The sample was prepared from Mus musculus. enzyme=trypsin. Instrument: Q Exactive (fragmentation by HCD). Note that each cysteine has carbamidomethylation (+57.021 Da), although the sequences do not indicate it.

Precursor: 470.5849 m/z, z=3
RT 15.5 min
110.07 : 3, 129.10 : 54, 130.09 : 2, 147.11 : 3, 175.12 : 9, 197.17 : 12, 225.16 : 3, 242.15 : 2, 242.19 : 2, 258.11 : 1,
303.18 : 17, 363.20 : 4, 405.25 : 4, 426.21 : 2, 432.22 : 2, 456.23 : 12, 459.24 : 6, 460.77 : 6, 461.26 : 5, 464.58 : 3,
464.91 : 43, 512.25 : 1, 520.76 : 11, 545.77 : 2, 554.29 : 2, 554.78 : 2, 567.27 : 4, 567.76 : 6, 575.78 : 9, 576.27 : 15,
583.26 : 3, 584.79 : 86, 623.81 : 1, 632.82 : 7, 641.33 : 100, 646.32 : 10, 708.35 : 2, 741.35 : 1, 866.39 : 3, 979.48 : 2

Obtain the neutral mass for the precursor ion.
The neutral mass is 1408.733 Da, from (m/z − 1.00728) × 3.

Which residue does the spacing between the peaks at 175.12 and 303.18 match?
The interval measures 128.06 and matches glutamine (Q), residue mass 128.06.

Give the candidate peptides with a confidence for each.
1. KIQEWHREQR, 0.99

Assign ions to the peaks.
- immonium H, 110.07
- y1+, 175.12
- b2-NH3+, 225.16
- int. IQ, 242.15
- b2+, 242.19
- int. QE, 258.11
- y2+, 303.18
- y5++, 363.20
- y3+, 432.22
- y6++, 456.23
- precursor-H2O+++, 464.58
- precursor-NH3+++, 464.91
- y7-NH3++, 512.25
- y7++, 520.76
- b8-NH3++, 545.77
- b8++, 554.29
- y8-H2O++, 575.78
- y8-NH3++, 576.27
- y8++, 584.79
- y9-NH3++, 632.82
- y9++, 641.33
- y5-NH3+, 708.35

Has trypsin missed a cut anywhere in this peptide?
Cleavage was missed after K1 and R7, for a total of 2.

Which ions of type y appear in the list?
y1, y2, y3, y5, y6, y7, y8 and y9.

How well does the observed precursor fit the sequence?
The m/z calculates to 470.5847, so the error is +0.3 ppm.